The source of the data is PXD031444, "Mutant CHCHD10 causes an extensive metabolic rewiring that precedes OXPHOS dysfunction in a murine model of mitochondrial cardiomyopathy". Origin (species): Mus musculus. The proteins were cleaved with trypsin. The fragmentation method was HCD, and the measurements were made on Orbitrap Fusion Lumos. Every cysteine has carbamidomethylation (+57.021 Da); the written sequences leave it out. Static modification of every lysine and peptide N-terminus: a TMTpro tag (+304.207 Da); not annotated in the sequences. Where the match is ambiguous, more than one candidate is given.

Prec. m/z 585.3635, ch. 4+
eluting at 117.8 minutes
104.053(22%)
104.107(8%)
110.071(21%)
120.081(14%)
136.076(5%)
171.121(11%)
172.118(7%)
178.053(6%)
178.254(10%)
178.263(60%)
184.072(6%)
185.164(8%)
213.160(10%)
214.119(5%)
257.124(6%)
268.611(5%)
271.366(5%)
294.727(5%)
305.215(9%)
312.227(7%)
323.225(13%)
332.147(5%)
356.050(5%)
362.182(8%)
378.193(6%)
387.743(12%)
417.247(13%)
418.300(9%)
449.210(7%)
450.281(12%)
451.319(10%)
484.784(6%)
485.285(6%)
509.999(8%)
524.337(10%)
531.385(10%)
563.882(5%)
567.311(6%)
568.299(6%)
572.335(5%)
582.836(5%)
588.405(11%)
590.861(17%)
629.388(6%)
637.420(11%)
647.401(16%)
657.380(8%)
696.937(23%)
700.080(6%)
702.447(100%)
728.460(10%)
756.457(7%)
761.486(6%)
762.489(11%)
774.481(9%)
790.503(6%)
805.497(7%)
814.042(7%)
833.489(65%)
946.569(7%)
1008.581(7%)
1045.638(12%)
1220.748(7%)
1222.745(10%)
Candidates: no peptide assigned
Neutral mass: 2337.425 Da